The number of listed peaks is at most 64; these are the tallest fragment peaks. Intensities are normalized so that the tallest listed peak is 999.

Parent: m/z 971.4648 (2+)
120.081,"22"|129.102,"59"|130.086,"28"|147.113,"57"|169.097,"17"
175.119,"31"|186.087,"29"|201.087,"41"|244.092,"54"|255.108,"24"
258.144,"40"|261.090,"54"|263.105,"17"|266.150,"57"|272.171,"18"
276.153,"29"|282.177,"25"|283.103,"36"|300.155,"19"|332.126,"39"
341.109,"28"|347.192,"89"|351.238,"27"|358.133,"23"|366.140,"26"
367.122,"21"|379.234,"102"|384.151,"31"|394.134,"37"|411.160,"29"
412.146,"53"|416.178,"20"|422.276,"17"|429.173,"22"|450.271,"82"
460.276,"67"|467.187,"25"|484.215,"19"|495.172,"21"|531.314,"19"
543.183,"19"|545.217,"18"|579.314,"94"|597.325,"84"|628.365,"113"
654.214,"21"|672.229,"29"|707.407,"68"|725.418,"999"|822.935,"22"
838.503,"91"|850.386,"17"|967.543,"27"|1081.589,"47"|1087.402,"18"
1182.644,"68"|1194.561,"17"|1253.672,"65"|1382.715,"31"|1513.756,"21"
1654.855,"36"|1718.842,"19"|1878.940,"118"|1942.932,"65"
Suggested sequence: ANGGEMEATNELPPALAEK (0.99)
Modified residues: none | Monoisotopic mass: 1940.9150 Da | Mass error: +0.0 ppm | From protein: Maternal protein exuperantia (LOC118269149, A0A9R0DWZ9)
Annotated peaks: 129.102 (y1-18), 130.086 (y1-17), 147.113 (y1), 169.097 (int PA), 186.087 (b2), 201.087 (int EA), 244.092 (int NE), 258.144 (y2-18), 261.090 (int EM), 266.150 (int PPA), 276.153 (y2), 283.103 (b4-17), 332.126 (int MEA), 347.192 (y3), 358.133 (int NGGE), 379.234 (int LPPA), 411.160 (b5-18), 412.146 (b5-17), 416.178 (int EATN), 429.173 (b5), 450.271 (int PPALA), 460.276 (y4), 531.314 (y5), 543.183 (b6-17), 579.314 (int PPALAE), 628.365 (y6), 672.229 (b7-17), 707.407 (y7-18), 725.418 (y7), 838.503 (y8), 967.543 (y9), 1081.589 (y10), 1087.402 (b11-17), 1182.644 (y11), 1253.672 (y12), 1382.715 (y13), 1513.756 (y14)

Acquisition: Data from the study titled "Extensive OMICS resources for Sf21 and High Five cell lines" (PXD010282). Species listed for the study: Spodoptera frugiperda and Trichoplusia ni. Sample details: strain: Sf21; material: cells; extract: tryptic peptides, high pH reversed-phase prefractionated; method: MaxQuant Andromeda peak list, HCD FTMS. Protein cleavage by trypsin. Where isotope peaks gave a fragment's charge, it was converted to its singly charged m/z.